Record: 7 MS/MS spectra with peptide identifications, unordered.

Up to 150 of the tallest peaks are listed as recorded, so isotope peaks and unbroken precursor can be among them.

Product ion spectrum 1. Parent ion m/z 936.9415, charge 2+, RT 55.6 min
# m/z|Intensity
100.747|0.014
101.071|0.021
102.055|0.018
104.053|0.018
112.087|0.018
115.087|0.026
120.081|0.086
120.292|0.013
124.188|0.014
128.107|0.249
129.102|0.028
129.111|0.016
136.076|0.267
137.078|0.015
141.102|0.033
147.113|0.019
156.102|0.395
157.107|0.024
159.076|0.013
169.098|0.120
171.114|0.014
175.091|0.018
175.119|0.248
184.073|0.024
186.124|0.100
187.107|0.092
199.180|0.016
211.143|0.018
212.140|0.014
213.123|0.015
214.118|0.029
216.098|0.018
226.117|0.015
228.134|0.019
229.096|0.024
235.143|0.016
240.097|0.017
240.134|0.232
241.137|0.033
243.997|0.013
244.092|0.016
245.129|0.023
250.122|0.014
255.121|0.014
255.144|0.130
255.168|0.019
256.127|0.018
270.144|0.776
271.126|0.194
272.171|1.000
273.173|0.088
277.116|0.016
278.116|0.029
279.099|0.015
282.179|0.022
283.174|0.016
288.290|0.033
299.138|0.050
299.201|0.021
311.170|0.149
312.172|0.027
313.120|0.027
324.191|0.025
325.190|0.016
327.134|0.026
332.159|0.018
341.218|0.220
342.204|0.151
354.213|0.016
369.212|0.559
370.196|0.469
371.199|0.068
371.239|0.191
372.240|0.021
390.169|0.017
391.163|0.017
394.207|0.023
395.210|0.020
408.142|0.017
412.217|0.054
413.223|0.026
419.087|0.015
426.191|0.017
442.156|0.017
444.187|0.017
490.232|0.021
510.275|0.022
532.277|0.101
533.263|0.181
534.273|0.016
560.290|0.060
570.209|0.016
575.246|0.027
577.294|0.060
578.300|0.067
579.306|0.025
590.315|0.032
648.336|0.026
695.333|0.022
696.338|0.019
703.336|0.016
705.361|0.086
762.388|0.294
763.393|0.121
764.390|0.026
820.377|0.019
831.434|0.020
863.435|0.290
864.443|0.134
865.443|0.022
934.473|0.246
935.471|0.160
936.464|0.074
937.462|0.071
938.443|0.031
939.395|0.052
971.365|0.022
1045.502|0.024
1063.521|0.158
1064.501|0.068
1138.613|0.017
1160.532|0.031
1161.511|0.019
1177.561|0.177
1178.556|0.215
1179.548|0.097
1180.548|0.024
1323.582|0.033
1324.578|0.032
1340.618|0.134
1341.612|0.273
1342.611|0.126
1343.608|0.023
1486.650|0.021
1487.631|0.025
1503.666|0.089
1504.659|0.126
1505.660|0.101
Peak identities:
102.06	imm. E
112.09	imm. R-NH3
129.10	a1
136.08	imm. Y
137.08	imm. Y+i
157.11	y1-H2O
175.12	y1
216.10	int. TGG
255.14	y2-NH3
272.17	y2
273.17	y2+i
354.21	y3-NH3
371.24	y3
372.24	y3+i
533.26	b4
648.34	y5
705.36	y6
762.39	y7
763.39	y7+i
764.39	y7+2i
863.44	y8
864.44	y8+i
865.44	y8+2i
934.47	y9
935.47	y9+i
1045.50	y10-H2O
1063.52	y10
1160.53	y11-NH3
1177.56	y11
1178.56	y11+i
1323.58	y12-NH3
1324.58	y12-NH3+i
1340.62	y12
1486.65	y13-NH3
1503.67	y13
1504.66	y13+i
1505.66	y13+2i
Leading candidate: (carb)-INVYYNEATGGNYVPR [probable]
Formula: C83H121N23O27
Mass error: -6.3 ppm
Taxon: Homo sapiens
Precursor neutral mass: 1871.868 Da
Order not fixed by the main ion series: I1-V3, N12-Y13

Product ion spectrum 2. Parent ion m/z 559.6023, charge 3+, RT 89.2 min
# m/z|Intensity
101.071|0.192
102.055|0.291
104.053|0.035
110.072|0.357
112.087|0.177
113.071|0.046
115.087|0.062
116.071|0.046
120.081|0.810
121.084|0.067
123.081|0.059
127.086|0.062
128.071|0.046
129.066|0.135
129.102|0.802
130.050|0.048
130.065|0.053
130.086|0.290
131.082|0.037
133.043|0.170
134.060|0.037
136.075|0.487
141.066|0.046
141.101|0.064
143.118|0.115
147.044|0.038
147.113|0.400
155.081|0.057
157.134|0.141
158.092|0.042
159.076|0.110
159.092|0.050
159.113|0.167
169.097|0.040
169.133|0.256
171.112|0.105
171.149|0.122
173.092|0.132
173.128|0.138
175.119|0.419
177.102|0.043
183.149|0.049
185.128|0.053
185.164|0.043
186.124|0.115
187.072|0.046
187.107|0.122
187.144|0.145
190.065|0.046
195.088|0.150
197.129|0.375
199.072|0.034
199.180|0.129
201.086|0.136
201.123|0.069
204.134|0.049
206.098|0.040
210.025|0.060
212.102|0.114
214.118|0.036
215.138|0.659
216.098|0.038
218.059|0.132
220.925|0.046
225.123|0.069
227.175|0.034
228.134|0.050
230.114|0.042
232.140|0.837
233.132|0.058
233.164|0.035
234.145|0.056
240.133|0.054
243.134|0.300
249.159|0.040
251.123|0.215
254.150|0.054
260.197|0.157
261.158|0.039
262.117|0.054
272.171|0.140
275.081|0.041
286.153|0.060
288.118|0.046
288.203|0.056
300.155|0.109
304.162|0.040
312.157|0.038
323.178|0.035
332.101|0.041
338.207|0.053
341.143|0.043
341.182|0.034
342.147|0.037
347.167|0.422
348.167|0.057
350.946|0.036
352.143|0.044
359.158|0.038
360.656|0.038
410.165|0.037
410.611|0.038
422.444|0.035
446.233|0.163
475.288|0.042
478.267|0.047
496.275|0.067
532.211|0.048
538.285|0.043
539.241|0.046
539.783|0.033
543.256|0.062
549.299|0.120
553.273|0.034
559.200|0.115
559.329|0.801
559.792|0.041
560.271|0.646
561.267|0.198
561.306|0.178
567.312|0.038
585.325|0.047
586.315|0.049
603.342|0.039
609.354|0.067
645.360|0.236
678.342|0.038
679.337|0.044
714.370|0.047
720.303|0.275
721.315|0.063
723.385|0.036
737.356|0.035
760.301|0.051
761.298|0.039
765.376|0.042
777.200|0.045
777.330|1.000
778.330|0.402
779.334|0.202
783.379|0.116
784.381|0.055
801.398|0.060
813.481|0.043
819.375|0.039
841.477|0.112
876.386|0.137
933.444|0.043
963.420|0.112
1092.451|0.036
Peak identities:
102.06	a1
112.09	imm. R-NH3
133.04	imm. C(cam)
158.09	y1-NH3
175.12	y1
212.10	int. GTA-H2O
215.14	a2
225.12	b2-H2O
230.11	int. GTA
232.14	y2
243.13	b2
288.12	int. AQ(deam)S
332.10	int. GC(cam)N
338.21	b3-H2O
347.17	y3
348.17	y3+i
352.14	y6-NH3^2
359.16	int. GTAQ(deam)
360.66	y6^2
446.23	y4
496.28	b5-H2O
543.26	y5-NH3
567.31	b6-H2O
585.33	b6
714.37	b7
720.30	y6
760.30	y7-NH3
761.30	y7-NH3+i
765.38	y15-H2O^2
777.33	y7
778.33	y7+i
779.33	y7+2i
783.38	b8-H2O
784.38	b8-H2O+i
801.40	b8
876.39	y8
963.42	y9
Leading candidate: EILGTAQ(deam)SVGC(cam)NVDGR [confident]
Formula: C67H113N21O27S
Mass error: +0.9 ppm
Taxon: Homo sapiens
Precursor neutral mass: 1675.785 Da
Order not fixed by the main ion series: E1-I2, L3-A6, C11-N12

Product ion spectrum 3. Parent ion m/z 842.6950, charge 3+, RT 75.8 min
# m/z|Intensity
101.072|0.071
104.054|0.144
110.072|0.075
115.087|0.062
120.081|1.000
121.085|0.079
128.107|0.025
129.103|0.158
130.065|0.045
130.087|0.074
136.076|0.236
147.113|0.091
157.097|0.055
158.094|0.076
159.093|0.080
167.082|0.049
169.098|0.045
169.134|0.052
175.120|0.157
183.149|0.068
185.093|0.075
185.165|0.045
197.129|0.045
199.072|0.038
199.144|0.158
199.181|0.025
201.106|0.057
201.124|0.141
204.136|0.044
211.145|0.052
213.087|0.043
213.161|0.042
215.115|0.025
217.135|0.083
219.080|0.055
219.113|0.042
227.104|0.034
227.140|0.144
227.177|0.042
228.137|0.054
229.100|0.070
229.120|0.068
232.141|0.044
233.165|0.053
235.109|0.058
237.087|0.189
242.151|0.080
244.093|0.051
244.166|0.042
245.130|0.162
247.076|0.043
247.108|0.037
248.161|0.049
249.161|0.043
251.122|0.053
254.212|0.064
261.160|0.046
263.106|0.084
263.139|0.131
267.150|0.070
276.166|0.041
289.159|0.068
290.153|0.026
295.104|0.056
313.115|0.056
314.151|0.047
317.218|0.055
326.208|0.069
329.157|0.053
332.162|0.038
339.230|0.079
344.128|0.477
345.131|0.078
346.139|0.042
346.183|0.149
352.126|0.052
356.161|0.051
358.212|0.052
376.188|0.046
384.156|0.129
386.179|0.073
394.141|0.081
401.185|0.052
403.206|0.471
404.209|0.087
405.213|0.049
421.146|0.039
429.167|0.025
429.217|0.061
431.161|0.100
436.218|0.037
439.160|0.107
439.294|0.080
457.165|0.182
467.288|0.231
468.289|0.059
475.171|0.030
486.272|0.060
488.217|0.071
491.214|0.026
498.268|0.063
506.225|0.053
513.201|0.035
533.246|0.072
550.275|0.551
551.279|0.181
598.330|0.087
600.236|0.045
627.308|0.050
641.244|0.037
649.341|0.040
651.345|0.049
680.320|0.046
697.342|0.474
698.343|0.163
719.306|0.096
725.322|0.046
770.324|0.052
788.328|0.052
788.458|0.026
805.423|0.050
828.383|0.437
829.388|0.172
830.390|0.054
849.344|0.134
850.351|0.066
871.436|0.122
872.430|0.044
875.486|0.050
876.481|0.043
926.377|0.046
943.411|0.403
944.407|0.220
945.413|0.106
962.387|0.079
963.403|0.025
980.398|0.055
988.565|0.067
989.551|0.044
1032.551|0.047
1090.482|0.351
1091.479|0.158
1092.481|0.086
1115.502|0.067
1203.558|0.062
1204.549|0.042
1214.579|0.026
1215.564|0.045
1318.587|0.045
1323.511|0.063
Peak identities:
104.05	imm. M
120.08	imm. F
121.09	imm. F+i
157.10	int. SP-CO
158.09	y1-NH3
167.08	int. SP-H2O
175.12	y1
185.09	int. SP
201.11	int. PM-CO
201.12	int. DI-CO
215.12	y2-NH3
219.08	int. MD-CO
229.10	int. PM
229.12	int. DI
232.14	y2
233.17	int. IF-CO
235.11	int. SF
244.09	b3
247.08	int. MD
261.16	int. IF
289.16	y3
313.12	b4-H2O
314.15	int. PSF-H2O
329.16	y4-NH3
332.16	int. PSF
344.13	int. PMD
345.13	int. PMD+i
346.18	y4
376.19	int. DIF
386.18	y5-NH3
394.14	int. FDM
403.21	y5
404.21	y5+i
405.21	y5+2i
431.16	int. SPMD
457.17	b6-H2O
491.21	int. DIFD
506.23	int. PSFSS
533.25	y6-NH3
550.28	y6
551.28	y6+i
680.32	y7-NH3
697.34	y7
698.34	y7+i
719.31	int. PMDIFD
725.32	y13^2
788.33	b9-H2O
828.38	y8
829.39	y8+i
830.39	y8+2i
926.38	y9-NH3
943.41	y9
944.41	y9+i
945.41	y9+2i
962.39	b11-H2O
980.40	b11
1090.48	y10
1091.48	y10+i
1092.48	y10+2i
1203.56	y11
1318.59	y12
1323.51	b14
Leading candidate: EGGSGSPSFSSPMDIFDMFFGGGGR [confident]
Formula: C110H156N28O37S2
Mass error: +0.2 ppm
Taxon: Homo sapiens
Precursor neutral mass: 2525.063 Da
Order not fixed by the main ion series: E1-G3, S4-S11

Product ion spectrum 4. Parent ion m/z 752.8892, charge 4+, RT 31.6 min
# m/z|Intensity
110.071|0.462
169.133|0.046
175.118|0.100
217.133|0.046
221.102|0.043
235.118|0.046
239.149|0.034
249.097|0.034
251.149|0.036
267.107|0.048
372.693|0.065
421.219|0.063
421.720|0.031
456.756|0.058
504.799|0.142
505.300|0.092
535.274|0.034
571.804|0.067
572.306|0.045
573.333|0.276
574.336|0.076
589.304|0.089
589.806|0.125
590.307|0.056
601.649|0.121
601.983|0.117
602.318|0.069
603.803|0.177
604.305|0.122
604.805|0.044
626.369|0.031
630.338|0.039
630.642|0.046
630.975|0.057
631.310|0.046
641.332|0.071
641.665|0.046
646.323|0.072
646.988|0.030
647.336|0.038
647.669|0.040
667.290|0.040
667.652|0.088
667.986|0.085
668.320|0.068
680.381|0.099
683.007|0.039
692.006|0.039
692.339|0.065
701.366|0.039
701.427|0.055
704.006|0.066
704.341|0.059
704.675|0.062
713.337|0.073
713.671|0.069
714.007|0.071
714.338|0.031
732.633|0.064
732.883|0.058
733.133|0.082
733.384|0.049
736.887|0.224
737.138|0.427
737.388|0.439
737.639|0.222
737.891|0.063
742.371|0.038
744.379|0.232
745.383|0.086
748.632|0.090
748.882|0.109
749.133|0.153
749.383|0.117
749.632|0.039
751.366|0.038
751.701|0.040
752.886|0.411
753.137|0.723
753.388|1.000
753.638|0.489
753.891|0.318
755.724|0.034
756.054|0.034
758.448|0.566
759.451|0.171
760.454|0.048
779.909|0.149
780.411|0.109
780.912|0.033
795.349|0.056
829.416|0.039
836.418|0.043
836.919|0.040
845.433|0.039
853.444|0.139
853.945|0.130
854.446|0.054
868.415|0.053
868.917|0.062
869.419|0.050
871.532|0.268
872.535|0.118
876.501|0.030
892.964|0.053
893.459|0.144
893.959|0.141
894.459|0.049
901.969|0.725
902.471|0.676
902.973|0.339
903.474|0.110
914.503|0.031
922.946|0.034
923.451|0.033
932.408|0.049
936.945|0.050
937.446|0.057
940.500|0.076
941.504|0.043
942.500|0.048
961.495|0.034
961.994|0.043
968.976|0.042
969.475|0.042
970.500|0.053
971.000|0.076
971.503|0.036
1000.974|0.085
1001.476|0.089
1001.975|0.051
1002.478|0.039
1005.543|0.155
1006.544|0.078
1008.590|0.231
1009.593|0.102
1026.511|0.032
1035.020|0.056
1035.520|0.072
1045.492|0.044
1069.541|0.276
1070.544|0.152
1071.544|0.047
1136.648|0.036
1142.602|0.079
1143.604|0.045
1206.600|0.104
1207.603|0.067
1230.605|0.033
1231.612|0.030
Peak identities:
110.07	imm. H
175.12	y1
235.12	int. HP
239.15	b2-NH3
249.10	int. EH-H2O
251.15	int. HI
267.11	int. EH
372.69	b7^2
421.22	b8^2
421.72	b8^2+i
504.80	y9^2
505.30	y9^2+i
535.27	b10^2
573.33	y5
574.34	y5+i
601.65	y17^3
601.98	y17^3+i
602.32	y17^3+2i
603.80	b11^2
604.31	b11^2+i
604.81	b11^2+2i
630.34	b6
647.34	y18^3
647.67	y18^3+i
667.65	b19^3
667.99	b19^3+i
668.32	b19^3+2i
680.38	b7-CH4SO
701.43	y6
713.34	b20^3
713.67	b20^3+i
714.01	b20^3+2i
714.34	b20^3+3i
736.89	precursor-CH4SO^4
737.14	precursor-CH4SO^4+i
737.39	precursor-CH4SO^4+2i
737.64	precursor-CH4SO^4+3i
744.38	b7
745.38	b7+i
748.63	precursor-NH3^4
748.88	precursor-NH3^4+i
749.13	precursor-NH3^4+2i
749.38	precursor-NH3^4+3i
752.89	precursor^4
753.14	precursor^4+i
753.39	precursor^4+2i
753.64	precursor^4+3i
755.72	y21^3
756.05	y21^3+i
758.45	y7
759.45	y7+i
760.45	y7+2i
779.91	y15^2
780.41	y15^2+i
780.91	y15^2+2i
853.44	y16^2
853.95	y16^2+i
854.45	y16^2+2i
868.42	b17^2
868.92	b17^2+i
869.42	b17^2+2i
871.53	y8
872.54	y8+i
876.50	b9-CH4SO
892.96	y17-H2O^2
893.46	y17-NH3^2
893.96	y17-NH3^2+i
894.46	y17-NH3^2+2i
901.97	y17^2
902.47	y17^2+i
902.97	y17^2+2i
903.47	y17^2+3i
936.95	b18^2
937.45	b18^2+i
940.50	b9
941.50	b9+i
942.50	b9+2i
961.50	y18-H2O^2
961.99	y18-H2O^2+i
970.50	y18^2
971.00	y18^2+i
971.50	y18^2+2i
1000.97	b19^2
1001.48	b19^2+i
1001.98	b19^2+2i
1002.48	b19^2+3i
1005.54	b10-CH4SO
1006.54	b10-CH4SO+i
1008.59	y9
1009.59	y9+i
1026.51	y19-NH3^2
1035.02	y19^2
1035.52	y19^2+i
1069.54	b10
1070.54	b10+i
1071.54	b10+2i
1136.65	y10
1142.60	b11-CH4SO
1143.60	b11-CH4SO+i
1206.60	b11
1207.60	b11+i
Leading candidate: VRGVAM(ox)NPVEHPFGGGNHQHIGKPSTIR [confident]
Formula: C130H206N44O37S
Mass error: -1.1 ppm
Taxon: Homo sapiens
Precursor neutral mass: 3007.528 Da
Order not fixed by the main ion series: V1-M6, G14-N17, P24-I27

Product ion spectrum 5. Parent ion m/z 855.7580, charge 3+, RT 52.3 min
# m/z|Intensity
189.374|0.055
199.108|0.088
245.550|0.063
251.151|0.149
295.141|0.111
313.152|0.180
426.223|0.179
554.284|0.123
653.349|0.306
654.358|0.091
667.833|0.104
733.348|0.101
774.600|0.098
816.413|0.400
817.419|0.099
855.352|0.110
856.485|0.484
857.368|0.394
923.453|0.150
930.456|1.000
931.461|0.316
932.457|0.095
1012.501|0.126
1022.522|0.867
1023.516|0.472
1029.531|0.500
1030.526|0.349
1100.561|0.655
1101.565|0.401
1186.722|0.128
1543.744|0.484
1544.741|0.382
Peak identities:
199.11	int. PT
295.14	int. PTN-H2O
313.15	int. PTN
426.22	y3
554.28	y4
653.35	y5
654.36	y5+i
667.83	b12^2
733.35	b13^2
816.41	y6
817.42	y6+i
923.45	b8
930.46	y7
931.46	y7+i
932.46	y7+2i
1012.50	y8-NH3
1022.52	b9
1029.53	y8
1030.53	y8+i
1100.56	y9
1101.57	y9+i
1543.74	y13
1544.74	y13+i
Leading candidate: KKDSETSFVPTNMAVNYVQHNR [probable]
Formula: C110H173N33O36S
Mass error: +3.1 ppm
Taxon: Homo sapiens
Precursor neutral mass: 2564.252 Da
Order not fixed by the main ion series: K1-F8, P10-N12, H20-R22

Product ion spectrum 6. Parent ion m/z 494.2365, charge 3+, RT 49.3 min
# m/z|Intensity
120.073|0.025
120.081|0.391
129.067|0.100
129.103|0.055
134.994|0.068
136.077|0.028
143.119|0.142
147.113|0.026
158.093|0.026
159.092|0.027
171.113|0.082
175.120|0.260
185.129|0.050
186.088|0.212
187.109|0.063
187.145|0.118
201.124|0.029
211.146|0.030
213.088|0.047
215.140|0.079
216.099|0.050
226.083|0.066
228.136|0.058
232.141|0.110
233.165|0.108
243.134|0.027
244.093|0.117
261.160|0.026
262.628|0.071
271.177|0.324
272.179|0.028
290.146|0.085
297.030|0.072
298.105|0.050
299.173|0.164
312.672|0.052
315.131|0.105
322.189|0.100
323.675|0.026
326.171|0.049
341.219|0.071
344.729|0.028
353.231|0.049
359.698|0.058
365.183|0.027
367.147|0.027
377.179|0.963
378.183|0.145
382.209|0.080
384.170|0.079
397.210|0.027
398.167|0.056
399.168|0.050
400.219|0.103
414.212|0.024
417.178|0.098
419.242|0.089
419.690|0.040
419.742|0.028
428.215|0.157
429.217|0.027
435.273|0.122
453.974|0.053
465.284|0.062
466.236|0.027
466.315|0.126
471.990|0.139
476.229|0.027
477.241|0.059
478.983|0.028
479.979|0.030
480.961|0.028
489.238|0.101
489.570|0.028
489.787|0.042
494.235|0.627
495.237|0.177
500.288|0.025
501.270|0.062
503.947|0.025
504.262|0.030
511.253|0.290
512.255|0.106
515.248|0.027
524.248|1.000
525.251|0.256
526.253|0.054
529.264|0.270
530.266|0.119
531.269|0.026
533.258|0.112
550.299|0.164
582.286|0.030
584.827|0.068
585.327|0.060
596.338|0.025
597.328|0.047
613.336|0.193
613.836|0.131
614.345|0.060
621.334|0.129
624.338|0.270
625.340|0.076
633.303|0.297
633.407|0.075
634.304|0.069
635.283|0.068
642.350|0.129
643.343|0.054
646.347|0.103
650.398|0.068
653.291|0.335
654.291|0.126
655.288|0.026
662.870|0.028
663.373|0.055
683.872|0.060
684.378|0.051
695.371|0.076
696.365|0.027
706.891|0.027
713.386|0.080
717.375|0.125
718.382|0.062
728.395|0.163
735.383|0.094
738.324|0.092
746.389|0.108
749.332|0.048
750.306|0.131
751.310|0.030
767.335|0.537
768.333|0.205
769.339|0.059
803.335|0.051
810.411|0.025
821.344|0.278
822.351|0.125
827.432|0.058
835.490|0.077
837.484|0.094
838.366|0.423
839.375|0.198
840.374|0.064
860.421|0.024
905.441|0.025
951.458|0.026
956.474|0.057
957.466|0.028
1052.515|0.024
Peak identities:
120.08	imm. F
129.07	b2
143.12	int. GI-CO
158.09	a3
171.11	int. GI
175.12	y1
185.13	int. IA
186.09	b3
187.15	int. TI-CO
215.14	int. TI
216.10	int. NE-CO
226.08	int. NE-H2O
228.14	int. GGI
243.13	int. IE
244.09	int. NE
262.63	y4^2
271.18	a4
272.18	a4+i
290.15	y2
299.17	b4
315.13	int. ANE
377.18	y3
378.18	y3+i
384.17	y6^2
400.22	a5
419.69	y7^2
428.22	b5
429.22	b5+i
476.23	y8^2
501.27	a6
511.25	b6-H2O
512.26	b6-H2O+i
524.25	y4
525.25	y4+i
526.25	y4+2i
529.26	b6
530.27	b6+i
531.27	b6+2i
624.34	b7-H2O
625.34	b7-H2O+i
635.28	y5-H2O
642.35	b7
653.29	y5
654.29	y5+i
695.37	b8-H2O
713.39	b8
750.31	y6-NH3
751.31	y6-NH3+i
767.34	y6
768.33	y6+i
769.34	y6+2i
821.34	y7-NH3
822.35	y7-NH3+i
827.43	b9
838.37	y7
839.38	y7+i
840.37	y7+2i
951.46	y8
956.47	b10
1052.52	y9
Leading candidate: AGGIETIANEFSDR picked at isotope +1 [probable]
Formula: C62H98N18O24
Taxon: Homo sapiens
Precursor neutral mass: 1479.688 Da (M+1 peak)
Order not fixed by the main ion series: A1-G2

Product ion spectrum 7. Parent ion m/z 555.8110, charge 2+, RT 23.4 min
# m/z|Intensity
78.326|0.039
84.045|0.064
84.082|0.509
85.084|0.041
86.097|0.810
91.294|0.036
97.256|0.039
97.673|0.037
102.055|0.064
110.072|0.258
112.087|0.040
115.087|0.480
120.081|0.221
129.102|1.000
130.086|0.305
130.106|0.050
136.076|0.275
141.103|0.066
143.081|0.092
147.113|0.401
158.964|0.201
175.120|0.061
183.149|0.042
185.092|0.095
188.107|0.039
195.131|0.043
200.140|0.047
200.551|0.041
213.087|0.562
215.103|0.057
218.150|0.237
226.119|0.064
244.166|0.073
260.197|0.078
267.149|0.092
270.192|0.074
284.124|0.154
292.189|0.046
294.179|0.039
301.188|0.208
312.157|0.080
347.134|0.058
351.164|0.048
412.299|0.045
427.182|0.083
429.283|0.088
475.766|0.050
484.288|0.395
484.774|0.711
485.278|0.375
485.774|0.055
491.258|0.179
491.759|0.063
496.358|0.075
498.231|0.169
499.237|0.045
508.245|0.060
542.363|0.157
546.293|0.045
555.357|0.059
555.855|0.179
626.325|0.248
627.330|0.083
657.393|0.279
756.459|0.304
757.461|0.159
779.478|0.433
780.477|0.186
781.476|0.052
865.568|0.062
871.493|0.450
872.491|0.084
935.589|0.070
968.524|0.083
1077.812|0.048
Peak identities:
84.08	imm. K-NH3
85.08	imm. K-NH3+i
86.10	imm. L/I
115.09	a1
129.10	y1-H2O
130.09	y1-NH3
130.11	y1-H2O+i
143.08	b1
147.11	y1
185.09	int. PD-CO
213.09	int. PD
215.10	int. DV
244.17	y2
301.19	y3
312.16	int. PDV
427.18	int. PDVD
429.28	y4
475.77	y9-H2O^2
484.77	y9^2
485.28	y9^2+i
542.36	y5
657.39	y6
756.46	y7
757.46	y7+i
871.49	y8
872.49	y8+i
968.52	y9
Leading candidate: (carb)-VPDVDIKGPK [confident]
Formula: C49H83N13O16
Mass error: -0.6 ppm
Taxon: Homo sapiens
Precursor neutral mass: 1109.607 Da
Order not fixed by the main ion series: none

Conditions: The biological material was derived from Homo sapiens. Digest: trypsin. The data were collected using HCD fragmentation.